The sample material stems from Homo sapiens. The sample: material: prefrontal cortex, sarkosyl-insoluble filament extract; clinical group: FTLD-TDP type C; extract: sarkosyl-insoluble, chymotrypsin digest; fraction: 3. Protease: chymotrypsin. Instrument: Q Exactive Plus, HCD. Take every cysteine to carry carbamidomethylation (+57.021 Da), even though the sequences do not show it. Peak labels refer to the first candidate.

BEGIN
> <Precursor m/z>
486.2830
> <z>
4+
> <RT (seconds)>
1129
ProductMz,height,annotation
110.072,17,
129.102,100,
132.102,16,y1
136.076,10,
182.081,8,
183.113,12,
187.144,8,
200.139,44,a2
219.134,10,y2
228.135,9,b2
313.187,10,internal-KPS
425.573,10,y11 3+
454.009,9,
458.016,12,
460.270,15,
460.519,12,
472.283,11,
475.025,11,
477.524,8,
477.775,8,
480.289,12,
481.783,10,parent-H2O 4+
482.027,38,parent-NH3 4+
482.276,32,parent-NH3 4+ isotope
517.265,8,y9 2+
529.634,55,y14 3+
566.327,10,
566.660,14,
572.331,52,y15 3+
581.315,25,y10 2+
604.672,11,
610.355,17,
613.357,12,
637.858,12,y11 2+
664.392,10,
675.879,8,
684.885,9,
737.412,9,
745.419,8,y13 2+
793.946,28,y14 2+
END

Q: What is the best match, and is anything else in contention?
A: NLKPSKIKQRADSKESL
Probability: 99%

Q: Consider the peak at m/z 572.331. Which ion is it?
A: The ion y15 3+ gives the peak at m/z 572.331; it corresponds to the last 15 residues (KPSKIKQRADSKESL), charge 3+.